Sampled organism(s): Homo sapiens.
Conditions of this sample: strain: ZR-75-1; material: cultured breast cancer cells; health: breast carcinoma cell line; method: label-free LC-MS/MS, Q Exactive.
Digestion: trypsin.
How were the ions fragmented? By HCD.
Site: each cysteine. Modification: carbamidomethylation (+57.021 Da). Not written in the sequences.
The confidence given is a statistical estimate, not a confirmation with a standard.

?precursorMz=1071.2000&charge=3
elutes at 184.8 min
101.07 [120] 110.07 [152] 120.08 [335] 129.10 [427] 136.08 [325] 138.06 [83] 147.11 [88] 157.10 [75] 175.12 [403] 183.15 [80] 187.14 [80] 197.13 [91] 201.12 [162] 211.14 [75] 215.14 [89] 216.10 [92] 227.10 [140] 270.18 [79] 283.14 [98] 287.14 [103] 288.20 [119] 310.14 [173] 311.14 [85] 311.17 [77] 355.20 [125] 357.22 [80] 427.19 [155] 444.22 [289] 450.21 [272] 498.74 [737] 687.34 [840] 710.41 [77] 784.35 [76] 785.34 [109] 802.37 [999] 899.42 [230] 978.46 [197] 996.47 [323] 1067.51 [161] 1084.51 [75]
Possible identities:
1. GVLSQAMVMCASSPEKIEILAPPN(deam)GSVPGDR (90%)
Monoisotopic mass: 3210.5723 Da; Precursor neutral mass: 3210.578 Da; Residues the ladder does not order: G1-V2, S4-M7, V8-L20, N24-V27, P28-D30
Assigned peaks:
101.07 imm Q
129.10 a2
157.10 b2
175.12 y1
197.13 internal VP
201.12 internal LS
216.10 internal SQ
227.10 internal PE
270.18 b3
287.14 internal SQA
310.14 internal PPN(deam)
355.20 internal PEK
427.19 y4-NH3
444.22 y4
450.21 y9 2+
498.74 y10 2+
687.34 b7
710.41 internal PEKIEI
785.34 y8-NH3
802.37 y8
899.42 y9
978.46 y10-H2O
996.47 y10
1067.51 y11